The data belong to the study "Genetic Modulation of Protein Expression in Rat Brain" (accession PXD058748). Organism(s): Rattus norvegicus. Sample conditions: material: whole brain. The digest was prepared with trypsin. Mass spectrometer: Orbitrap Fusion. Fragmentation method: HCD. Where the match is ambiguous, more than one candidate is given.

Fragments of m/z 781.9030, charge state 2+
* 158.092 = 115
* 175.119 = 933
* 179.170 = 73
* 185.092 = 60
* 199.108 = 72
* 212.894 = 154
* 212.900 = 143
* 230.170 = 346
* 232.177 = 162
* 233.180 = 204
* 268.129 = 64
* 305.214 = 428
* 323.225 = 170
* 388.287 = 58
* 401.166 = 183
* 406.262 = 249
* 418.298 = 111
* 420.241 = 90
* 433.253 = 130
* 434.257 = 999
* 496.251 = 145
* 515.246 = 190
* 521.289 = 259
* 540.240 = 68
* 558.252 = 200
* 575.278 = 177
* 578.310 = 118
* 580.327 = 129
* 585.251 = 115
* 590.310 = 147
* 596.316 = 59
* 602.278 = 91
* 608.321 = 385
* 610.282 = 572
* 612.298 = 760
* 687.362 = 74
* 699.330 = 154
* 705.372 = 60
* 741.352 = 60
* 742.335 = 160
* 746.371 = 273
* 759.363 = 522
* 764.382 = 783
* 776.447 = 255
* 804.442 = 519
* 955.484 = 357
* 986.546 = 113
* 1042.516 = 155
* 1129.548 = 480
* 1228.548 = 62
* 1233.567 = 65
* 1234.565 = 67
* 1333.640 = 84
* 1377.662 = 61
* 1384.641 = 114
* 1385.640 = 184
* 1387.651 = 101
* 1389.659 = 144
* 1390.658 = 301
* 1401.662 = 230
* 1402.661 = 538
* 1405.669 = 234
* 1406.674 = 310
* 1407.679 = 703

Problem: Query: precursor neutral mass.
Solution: Taking the proton mass 1.00728 off the m/z and then multiplying by 2 gives 1561.791 Da.

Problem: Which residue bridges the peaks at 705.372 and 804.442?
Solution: A difference of 99.070 is observed; it matches valine (V), residue mass 99.068.

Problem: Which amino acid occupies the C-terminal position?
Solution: R = arginine.

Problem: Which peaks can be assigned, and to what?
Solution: y1 175.119, y5 575.278, y7 759.363, y9 955.484, y10 1042.516, y11 1129.548, b1 434.257, b2 521.289, b3 608.321, b4 705.372, b5 804.442, y1-NH3 158.092, y5-NH3 558.252, y7-H2O 741.352, y7-NH3 742.335, b3-H2O 590.310, b4-H2O 687.362, a1 406.262, a3 580.327, a5 776.447, PTSD internal 401.166, PSPTSD internal 585.251, whole tag 305.214

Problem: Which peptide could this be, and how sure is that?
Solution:
- (+304.21)-ESSPVPSPTSDR, 99%

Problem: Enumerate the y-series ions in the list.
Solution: y1, y5, y7, y9, y10 and y11.